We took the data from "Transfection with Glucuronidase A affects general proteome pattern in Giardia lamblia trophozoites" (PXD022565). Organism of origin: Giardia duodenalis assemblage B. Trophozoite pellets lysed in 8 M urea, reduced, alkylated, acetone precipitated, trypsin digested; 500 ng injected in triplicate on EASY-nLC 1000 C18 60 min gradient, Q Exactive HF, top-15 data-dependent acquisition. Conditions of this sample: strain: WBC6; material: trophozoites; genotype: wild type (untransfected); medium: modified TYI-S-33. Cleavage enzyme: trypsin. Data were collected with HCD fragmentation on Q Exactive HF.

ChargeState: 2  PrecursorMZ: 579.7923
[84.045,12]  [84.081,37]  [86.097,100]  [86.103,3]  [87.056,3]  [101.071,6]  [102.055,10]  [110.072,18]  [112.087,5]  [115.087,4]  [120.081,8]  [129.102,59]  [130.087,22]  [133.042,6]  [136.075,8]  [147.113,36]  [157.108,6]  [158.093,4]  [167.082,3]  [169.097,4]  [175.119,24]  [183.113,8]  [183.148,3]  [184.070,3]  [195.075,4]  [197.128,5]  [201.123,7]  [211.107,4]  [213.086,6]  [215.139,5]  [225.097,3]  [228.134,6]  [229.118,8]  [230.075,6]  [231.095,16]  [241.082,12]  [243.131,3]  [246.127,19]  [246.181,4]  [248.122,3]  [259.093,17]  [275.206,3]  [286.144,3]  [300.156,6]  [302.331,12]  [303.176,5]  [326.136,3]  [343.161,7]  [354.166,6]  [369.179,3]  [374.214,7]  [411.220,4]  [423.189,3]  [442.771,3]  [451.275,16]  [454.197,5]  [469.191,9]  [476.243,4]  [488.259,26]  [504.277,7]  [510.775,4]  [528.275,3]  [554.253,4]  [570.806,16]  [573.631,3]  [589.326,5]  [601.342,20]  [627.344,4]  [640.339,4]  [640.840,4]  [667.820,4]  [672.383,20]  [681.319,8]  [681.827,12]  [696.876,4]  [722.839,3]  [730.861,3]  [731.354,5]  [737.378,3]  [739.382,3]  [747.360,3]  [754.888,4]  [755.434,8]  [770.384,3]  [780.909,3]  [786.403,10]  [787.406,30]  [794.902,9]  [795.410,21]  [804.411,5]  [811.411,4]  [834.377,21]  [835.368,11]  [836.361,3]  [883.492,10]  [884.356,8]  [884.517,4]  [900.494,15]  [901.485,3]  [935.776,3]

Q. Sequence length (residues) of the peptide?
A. 10 residues long.

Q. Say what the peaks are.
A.
y(1) 175.119
y(2) 303.176
y(3) 374.214
y(4) 488.259
y(5) 601.342
y(6) 672.383
y(7) 787.406
y(8) 900.494
b(2) 259.093
y(1)-18 157.108
y(1)-17 158.093
y(7)-17 770.384
b(2)-18 241.082
b(3)-18 354.166
b(4)-18 469.191
a(1) 102.055
a(2) 231.095
LDA internal 300.156
imm(E-18) 84.045
imm(L/I) 86.097
imm(N) 87.056
imm(Q) 101.071
imm(R-17) 112.087

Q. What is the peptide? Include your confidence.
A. EELDALNAQR
Confidence: high
Other contenders: none in contention

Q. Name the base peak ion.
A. For m/z 86.097, the assignment is imm(L/I): the immonium ion of leucine or isoleucine.

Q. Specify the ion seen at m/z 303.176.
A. Peak m/z 303.176 -> y(2): the last 2 residues (QR), charge 1+.